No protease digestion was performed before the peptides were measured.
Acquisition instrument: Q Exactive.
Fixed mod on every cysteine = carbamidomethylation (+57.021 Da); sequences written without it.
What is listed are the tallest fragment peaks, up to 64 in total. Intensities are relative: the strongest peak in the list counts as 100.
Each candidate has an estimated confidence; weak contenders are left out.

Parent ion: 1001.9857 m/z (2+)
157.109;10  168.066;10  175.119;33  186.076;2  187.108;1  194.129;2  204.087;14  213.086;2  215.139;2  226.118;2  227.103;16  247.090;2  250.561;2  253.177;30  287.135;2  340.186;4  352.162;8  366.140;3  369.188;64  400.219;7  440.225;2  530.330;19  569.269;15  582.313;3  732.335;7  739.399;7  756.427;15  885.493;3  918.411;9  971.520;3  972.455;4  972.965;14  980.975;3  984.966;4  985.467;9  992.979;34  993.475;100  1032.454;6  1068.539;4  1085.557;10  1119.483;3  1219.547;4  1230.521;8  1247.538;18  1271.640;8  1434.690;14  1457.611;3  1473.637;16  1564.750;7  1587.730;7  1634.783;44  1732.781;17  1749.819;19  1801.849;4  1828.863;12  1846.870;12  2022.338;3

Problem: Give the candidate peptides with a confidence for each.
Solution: RPDAEYWNSQPEILER
Reliability: 99%

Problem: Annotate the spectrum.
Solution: y1-H2O at 157.109 | y1 at 175.119 | internal-PD at 213.086 | internal-QP at 226.118 | internal-PE at 227.103 | y2-NH3 at 287.135 | internal-PEI at 340.186 | b3-NH3 at 352.162 | b3 at 369.188 | y3-NH3 at 400.219 | b4 at 440.225 | y4 at 530.330 | b5 at 569.269 | internal-PEILE at 582.313 | b6 at 732.335 | y6-NH3 at 739.399 | y6 at 756.427 | b7 at 918.411 | y8 at 971.520 | precursor-H2O++ at 992.979 | precursor-NH3++ at 993.475 | b8 at 1032.454 | y9-NH3 at 1068.539 | y9 at 1085.557 | b9 at 1119.483 | a10 at 1219.547 | b10-NH3 at 1230.521 | b10 at 1247.538 | y10 at 1271.640 | y11 at 1434.690 | b12 at 1473.637 | y13 at 1634.783 | y14-NH3 at 1732.781 | y14 at 1749.819 | b15 at 1828.863 | y15 at 1846.870